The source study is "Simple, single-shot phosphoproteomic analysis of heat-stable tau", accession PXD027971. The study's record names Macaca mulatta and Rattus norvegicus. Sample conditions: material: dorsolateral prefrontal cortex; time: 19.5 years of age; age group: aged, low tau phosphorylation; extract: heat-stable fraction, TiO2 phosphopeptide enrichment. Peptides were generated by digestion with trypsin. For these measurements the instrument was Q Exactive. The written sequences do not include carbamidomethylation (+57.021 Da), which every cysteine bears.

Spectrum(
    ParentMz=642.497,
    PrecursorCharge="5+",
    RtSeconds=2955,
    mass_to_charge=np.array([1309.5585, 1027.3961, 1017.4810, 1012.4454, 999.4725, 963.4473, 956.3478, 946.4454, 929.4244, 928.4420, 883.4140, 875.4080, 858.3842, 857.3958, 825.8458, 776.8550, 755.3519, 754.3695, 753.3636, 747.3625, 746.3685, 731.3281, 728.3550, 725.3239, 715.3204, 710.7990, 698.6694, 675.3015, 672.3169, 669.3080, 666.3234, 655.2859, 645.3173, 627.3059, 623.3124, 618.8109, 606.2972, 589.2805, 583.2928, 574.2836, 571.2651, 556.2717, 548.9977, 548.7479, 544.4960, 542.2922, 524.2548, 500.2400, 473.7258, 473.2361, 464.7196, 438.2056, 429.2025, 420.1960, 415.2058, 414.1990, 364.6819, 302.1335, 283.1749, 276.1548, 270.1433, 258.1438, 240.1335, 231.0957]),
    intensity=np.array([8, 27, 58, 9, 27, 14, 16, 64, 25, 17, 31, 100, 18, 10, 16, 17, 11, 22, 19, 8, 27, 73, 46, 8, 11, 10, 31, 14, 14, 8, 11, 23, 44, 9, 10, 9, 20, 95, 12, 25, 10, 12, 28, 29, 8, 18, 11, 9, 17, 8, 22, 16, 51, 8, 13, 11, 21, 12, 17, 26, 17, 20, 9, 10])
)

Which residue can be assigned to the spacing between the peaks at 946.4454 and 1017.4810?
The distance between the peaks is 71.0356, which fits the residue mass of alanine (A), 71.0371.

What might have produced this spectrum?
KGEGTTATEAAPATGSKPDEPGKAGET[Phospho]PSEEK, probability 0.99

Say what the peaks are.
m/z 231.0957: internal TE
m/z 240.1335: internal AAP
m/z 258.1438: y2-H2O
m/z 270.1433: internal PAT
m/z 276.1548: y2
m/z 283.1749: internal PGK
m/z 302.1335: internal ATE
m/z 364.6819: b8-H2O++
m/z 414.1990: internal PATGS
m/z 429.2025: b9-H2O++
m/z 438.2056: b9++
m/z 464.7196: b10-H2O++
m/z 473.2361: b5
m/z 473.7258: b10++
m/z 500.2400: b11-H2O++
m/z 542.2922: internal PATGSK
m/z 556.2717: b6-H2O
m/z 571.2651: y5-H2O
m/z 574.2836: b6
m/z 589.2805: y5
m/z 606.2972: y12-H3PO4++
m/z 627.3059: b7-H2O
m/z 645.3173: b7
m/z 655.2859: y12++
m/z 666.3234: b21+++
m/z 672.3169: b15++
m/z 675.3015: y19+++
m/z 710.7990: y13-H2O++
m/z 728.3550: b8-H2O
m/z 731.3281: y21+++
m/z 746.3685: b8
m/z 776.8550: y15-H3PO4++
m/z 825.8458: y15++
m/z 857.3958: b9-H2O
m/z 858.3842: b9-NH3
m/z 875.4080: b9
m/z 928.4420: b10-H2O
m/z 929.4244: b10-NH3
m/z 946.4454: b10
m/z 963.4473: y19-H3PO4++
m/z 999.4725: b11-H2O
m/z 1012.4454: y19++
m/z 1017.4810: b11
m/z 1027.3961: y9
m/z 1309.5585: y12

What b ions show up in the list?
b5, b6, b7, b8, b9, b10, b11, b15 and b21.

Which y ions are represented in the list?
y2, y5, y9, y12, y15, y19 and y21.